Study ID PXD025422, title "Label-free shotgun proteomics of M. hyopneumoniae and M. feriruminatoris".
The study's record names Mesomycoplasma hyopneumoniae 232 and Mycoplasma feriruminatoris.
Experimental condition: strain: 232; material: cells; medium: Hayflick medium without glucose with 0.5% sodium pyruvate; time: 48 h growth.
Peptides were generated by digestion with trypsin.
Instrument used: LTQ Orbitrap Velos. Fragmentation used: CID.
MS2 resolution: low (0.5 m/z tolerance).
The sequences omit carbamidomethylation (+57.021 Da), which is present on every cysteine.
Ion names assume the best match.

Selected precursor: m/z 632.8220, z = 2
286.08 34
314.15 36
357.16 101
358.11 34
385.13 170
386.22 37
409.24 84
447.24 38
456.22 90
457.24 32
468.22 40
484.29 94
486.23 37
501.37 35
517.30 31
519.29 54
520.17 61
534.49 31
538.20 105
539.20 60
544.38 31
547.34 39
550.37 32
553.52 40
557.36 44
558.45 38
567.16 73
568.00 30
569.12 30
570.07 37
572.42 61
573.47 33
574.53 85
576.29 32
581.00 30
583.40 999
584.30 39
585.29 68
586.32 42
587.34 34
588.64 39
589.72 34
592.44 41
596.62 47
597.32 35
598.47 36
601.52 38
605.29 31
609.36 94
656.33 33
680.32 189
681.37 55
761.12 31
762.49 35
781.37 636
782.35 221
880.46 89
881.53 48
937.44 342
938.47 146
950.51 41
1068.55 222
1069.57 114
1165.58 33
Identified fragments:
ion	m/z
y3	409.24
y4	538.20
y5	609.36
y6	680.32
y7	781.37
y8	880.46
y9	937.44
y10	1068.55
y11	1165.58
y11 2+	583.40
b4	385.13
b5	484.29
b6	585.29
b7	656.33
y4-H2O	520.17
y11-H2O 2+	574.53
a4	357.16
a5	456.22
b4 isotope	386.22
y6 isotope	681.37
y7 isotope	782.35
y8 isotope	881.53
y9 isotope	938.47
y10 isotope	1069.57
First choice: VPMGVTAAEYAR
Confidence: 0.99
Alternatives: n/a
Molecular formula: C55H89N15O17S
Precursor mass error: +1.0 ppm
Share of listed intensity explained: 73%
Precursor neutral mass: 1263.629 Da
Termini: one end was not made by the enzyme